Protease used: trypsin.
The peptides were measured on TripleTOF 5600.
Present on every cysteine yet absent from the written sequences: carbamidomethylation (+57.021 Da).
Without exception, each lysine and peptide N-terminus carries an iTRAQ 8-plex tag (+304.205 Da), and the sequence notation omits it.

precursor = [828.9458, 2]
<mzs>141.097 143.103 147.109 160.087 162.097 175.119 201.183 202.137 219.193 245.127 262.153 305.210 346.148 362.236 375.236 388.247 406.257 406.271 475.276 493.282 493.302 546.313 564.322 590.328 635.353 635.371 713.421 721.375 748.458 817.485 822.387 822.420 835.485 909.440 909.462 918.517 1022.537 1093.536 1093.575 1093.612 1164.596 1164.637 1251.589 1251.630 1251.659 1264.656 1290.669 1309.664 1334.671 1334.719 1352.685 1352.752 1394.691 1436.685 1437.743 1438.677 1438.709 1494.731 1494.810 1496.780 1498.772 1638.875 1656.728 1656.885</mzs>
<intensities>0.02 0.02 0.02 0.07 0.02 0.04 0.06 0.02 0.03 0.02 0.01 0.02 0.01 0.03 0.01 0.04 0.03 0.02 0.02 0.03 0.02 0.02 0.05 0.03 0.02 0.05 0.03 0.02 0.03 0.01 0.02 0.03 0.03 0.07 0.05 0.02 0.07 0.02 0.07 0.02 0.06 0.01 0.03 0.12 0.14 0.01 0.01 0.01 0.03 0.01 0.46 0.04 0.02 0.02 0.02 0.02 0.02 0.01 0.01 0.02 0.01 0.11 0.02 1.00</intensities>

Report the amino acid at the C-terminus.
Arginine, R.

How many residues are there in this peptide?
It contains 14 residues.

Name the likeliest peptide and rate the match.
TSAALSTMGSAISR [firm]

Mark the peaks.
175.12 (y1); 245.13 (y2-NH3); 262.15 (y2); 375.24 (y3); 406.26 (b1); 475.28 (b2-H2O); 546.31 (b3-H2O); 564.32 (b3); 590.33 (y6); 635.37 (b4); 721.38 (y7); 748.46 (b5); 817.49 (b6-H2O); 822.42 (y8); 835.49 (b6); 909.44 (y9); 918.52 (b7-H2O); 1022.54 (y10); 1093.58 (y11); 1164.60 (y12); 1251.63 (y13); 1264.66 (b11-H2O); 1656.89 (prec)

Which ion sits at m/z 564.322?
The identity of the m/z 564.322 peak is b3: the first 3 residues (TSA), charge 1+.